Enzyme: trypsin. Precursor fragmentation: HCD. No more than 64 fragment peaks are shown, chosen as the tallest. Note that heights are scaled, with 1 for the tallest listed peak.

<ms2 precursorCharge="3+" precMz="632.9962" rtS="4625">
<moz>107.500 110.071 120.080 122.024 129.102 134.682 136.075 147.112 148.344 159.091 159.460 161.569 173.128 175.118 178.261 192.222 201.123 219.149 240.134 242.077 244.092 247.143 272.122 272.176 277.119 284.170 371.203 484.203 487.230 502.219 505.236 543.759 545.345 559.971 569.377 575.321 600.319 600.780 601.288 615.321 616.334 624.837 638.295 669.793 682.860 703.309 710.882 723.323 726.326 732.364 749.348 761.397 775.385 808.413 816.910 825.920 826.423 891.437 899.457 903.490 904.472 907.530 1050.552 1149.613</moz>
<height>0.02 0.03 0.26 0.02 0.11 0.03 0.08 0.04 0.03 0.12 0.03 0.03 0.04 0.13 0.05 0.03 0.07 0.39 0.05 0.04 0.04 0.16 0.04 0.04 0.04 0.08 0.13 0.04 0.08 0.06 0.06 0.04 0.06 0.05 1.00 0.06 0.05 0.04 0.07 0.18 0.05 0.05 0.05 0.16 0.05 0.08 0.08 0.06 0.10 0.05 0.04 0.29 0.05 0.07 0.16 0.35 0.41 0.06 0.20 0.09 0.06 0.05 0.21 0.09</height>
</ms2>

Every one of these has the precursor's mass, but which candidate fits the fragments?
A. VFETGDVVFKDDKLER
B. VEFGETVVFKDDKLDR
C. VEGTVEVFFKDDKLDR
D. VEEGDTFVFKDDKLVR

Candidate A, VFETGDVVFKDDKLER.

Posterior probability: 99%
Assignments: 826.42: y14++ isotope, 219.15: a2, 825.92: y14++, 761.40: y13++, 120.08: imm F, 1050.55: y8, 899.46: y15++, 247.14: b2, 816.91: y14-H2O++, 175.12: y1, 1149.61: y9, 903.49: y7, 710.88: y12++, 575.32: y9++, 545.35: y4, 616.33: y10-NH3++, 775.39: y6, 732.36: b13-NH3++, 272.12: GDV internal